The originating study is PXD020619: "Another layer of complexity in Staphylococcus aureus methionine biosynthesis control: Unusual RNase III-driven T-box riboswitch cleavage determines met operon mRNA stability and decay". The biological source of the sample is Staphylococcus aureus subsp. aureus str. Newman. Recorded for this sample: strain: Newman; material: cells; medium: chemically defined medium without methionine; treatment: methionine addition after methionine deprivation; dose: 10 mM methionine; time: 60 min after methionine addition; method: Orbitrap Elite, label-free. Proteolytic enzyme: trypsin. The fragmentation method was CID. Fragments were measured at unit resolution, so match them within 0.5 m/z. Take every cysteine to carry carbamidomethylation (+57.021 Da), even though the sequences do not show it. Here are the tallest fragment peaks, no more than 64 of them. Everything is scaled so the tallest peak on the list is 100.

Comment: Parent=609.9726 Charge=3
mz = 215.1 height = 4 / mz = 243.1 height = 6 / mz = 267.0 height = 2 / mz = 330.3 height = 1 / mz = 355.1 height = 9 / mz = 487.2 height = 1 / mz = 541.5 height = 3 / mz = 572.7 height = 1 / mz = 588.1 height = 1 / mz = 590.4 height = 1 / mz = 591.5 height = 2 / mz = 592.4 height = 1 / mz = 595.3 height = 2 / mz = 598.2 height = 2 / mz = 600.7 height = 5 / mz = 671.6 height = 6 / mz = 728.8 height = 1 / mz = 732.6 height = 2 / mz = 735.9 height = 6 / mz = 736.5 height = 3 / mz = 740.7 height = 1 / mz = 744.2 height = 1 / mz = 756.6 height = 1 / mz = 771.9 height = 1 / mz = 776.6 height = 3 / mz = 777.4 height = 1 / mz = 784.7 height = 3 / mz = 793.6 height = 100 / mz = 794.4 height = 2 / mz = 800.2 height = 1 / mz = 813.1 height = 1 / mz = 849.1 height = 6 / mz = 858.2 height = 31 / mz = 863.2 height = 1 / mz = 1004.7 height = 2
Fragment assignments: nothing assigned
Matches: unknown